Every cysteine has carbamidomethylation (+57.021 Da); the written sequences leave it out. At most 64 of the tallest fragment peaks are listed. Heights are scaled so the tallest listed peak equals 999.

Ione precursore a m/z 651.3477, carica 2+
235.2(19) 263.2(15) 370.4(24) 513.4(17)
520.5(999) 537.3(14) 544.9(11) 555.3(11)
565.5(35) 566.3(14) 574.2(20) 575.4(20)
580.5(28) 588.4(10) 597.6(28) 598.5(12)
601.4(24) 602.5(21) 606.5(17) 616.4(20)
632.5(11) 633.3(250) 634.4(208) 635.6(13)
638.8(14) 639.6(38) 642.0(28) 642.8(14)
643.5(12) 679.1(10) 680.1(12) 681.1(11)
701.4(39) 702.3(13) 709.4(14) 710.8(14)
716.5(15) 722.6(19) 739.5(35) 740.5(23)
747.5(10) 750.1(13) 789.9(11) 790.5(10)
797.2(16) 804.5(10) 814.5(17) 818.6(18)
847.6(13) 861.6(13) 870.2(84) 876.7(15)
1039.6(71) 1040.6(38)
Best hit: YVPQLPDGWVK, 90%
Error: -0.6 ppm; Bond coverage: 2 of 10; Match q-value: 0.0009; Measured neutral mass: 1300.681 Da; Order taken from the database: Y1-V2, P3-L5, P6-K11
Assigned peaks: 520.5 (y9++) | 1039.6 (y9) | 701.4 (y6) | 1040.6 (y9 isotope) | 601.4 (b5) | 702.3 (y6 isotope)

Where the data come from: The sample was prepared from Chlamydomonas reinhardtii. Conditions of this sample: run type: fraction series; strain: UTEX 2337 (cell wall-less); material: whole cells; extract: nuclear extract (CelLytic PN kit); method: size exclusion fractionation (BioSep-SEC-s4000), Orbitrap Fusion; fraction: 27. Enzymatic digestion was performed using trypsin. Fragment m/z values are accurate only to about 0.5.